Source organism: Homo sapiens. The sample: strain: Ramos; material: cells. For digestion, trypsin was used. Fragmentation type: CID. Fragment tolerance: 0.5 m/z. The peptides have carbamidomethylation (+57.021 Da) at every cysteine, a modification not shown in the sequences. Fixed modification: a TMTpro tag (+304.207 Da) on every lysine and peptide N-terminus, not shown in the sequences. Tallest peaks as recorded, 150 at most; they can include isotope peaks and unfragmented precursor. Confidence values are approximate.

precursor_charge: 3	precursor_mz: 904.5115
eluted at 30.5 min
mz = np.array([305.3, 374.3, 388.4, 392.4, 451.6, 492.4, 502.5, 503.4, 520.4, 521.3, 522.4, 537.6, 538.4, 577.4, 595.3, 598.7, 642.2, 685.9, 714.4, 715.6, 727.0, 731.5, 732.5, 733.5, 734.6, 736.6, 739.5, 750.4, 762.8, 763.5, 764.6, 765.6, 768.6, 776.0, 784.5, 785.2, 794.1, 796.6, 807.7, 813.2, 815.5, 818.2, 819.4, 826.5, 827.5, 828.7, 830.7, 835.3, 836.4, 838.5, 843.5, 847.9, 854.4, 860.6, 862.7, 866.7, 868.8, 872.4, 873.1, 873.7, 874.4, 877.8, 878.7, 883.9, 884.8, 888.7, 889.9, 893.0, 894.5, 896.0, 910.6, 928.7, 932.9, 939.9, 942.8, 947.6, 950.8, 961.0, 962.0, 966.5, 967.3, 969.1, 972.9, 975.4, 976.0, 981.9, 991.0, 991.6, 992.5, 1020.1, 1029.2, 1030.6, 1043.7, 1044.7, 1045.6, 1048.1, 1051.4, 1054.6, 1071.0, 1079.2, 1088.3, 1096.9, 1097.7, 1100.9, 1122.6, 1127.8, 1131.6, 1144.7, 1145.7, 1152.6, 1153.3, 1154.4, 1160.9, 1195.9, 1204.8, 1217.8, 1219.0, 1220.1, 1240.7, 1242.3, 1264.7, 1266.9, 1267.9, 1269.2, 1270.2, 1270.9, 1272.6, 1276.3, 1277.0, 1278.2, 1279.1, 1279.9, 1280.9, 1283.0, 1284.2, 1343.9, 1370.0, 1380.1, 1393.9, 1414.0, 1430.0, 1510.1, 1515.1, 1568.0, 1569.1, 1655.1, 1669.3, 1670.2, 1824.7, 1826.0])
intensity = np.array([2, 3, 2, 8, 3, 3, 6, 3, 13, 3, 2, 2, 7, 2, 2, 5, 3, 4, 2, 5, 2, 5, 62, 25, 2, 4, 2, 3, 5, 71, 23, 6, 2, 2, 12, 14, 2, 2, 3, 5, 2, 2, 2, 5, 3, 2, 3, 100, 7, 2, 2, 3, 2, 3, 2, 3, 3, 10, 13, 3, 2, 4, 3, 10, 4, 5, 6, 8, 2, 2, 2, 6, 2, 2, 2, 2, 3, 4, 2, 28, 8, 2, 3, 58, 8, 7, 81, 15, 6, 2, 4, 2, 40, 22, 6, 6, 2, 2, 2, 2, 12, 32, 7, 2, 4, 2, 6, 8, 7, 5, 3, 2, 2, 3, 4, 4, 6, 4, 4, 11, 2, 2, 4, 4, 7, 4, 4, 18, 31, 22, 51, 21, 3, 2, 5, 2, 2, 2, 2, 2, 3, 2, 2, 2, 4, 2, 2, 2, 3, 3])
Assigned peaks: 392.4 [b1] | 492.4 [a2] | 520.4 [b2] | 521.3 [b2 isotope] | 538.4 [y2] | 732.5 [b4] | 733.5 [b4 isotope] | 763.5 [y4] | 764.6 [y4 isotope] | 784.5 [y9++] | 835.3 [y10++] | 883.9 [y11-H2O++] | 928.7 [b6] | 966.5 [b13-H2O++ or b13-NH3++] | 975.4 [b13++] | 991.0 [y13++] | 1043.7 [b7] | 1044.7 [b7 isotope] | 1096.9 [y15++] | 1144.7 [b8] | 1145.7 [b8 isotope] | 1160.9 [y16++] | 1195.9 [y5] | 1430.0 [b11] | 1568.0 [y9]
Proposed peptides:
* SQPDPVDTPTSSKPQSK	0.99
Theoretical neutral mass: 2710.4959 Da; Mass error: +6.2 ppm; Protein match: Proliferation marker protein Ki-67 (MKI67, P46013); Residues: 1496-1512; Measured neutral mass: 2710.513 Da